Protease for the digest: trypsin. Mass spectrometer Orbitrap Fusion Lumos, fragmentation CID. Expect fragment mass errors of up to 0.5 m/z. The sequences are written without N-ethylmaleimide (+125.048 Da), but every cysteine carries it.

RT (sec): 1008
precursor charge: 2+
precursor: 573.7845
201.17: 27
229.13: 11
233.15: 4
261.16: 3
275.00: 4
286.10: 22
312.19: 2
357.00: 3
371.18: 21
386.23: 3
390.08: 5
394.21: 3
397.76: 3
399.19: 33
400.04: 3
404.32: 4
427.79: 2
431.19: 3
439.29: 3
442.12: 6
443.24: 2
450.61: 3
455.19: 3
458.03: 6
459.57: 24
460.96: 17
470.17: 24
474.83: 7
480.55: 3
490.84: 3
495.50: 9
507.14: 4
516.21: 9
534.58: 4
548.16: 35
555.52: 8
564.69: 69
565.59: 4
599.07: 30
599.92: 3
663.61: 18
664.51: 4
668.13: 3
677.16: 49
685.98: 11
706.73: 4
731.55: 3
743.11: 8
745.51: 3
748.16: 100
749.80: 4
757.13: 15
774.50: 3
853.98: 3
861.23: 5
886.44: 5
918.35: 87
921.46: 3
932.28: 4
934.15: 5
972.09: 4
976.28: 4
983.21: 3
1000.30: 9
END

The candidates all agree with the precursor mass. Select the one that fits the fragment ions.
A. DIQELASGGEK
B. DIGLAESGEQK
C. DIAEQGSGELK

Chosen: B (DIGLAESGEQK). Matched b and y ions by option: 11 for A, 19 for B and 5 for C.

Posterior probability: 99%
Peak assignments: y_2 +QK = 275.00, y_4 +GE = 460.96, y_5 +S = 548.16, y_6 +E = 677.16, y_7 +A = 748.16, y_8 +L = 861.23, y_9 +G = 918.35, y_9++ = 459.57, y_10++ +I = 516.21, b_2 +DI = 229.13, b_3 +G = 286.10, b_4 +L = 399.19, b_5 +A = 470.17, b_6 +E = 599.07, b_7 +S = 685.98, b_8 +G = 743.11, b_10 +EQ = 1000.30, b_7-H2O = 668.13, b_10-NH3 = 983.21, a_2 = 201.17, a_4 = 371.18, parent-H2O++ = 564.69, b_4 isotope = 400.04, b_6 isotope = 599.92